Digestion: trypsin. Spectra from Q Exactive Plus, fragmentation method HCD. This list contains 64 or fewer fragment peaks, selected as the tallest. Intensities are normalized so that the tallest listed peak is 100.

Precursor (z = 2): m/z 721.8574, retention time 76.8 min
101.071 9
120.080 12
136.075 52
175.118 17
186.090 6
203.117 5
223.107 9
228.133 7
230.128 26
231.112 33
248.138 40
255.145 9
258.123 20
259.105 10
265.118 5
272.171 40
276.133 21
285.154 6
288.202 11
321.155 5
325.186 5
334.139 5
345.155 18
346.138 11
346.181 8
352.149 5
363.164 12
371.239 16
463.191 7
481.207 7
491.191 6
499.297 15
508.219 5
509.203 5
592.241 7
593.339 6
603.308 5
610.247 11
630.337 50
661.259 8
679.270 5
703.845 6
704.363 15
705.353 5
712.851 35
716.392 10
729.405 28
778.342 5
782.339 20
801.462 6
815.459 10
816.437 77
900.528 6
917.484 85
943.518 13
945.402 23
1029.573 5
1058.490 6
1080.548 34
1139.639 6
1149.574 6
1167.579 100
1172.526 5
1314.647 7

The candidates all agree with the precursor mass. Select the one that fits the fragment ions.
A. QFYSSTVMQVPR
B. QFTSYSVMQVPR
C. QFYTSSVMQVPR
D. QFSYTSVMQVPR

Option D.

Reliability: 99%
Peak identities:
  101.071 a1
  120.080 F immonium
  136.075 Y immonium
  175.118 y1
  228.133 internal QV
  248.138 a2
  255.145 y2-17
  258.123 b2-18
  259.105 b2-17
  265.118 internal YT
  272.171 y2
  276.133 b2
  325.186 internal QVP
  334.139 internal SYT-18
  345.155 b3-18
  346.138 b3-17
  352.149 internal SYT
  363.164 b3
  371.239 y3
  499.297 y4
  508.219 b4-18
  509.203 b4-17
  610.247 b5-17
  630.337 y5
  712.851 p-18^2
  729.405 y6
  816.437 y7
  917.484 y8
  1080.548 y9
  1149.574 y10-18
  1167.579 y10
  1314.647 y11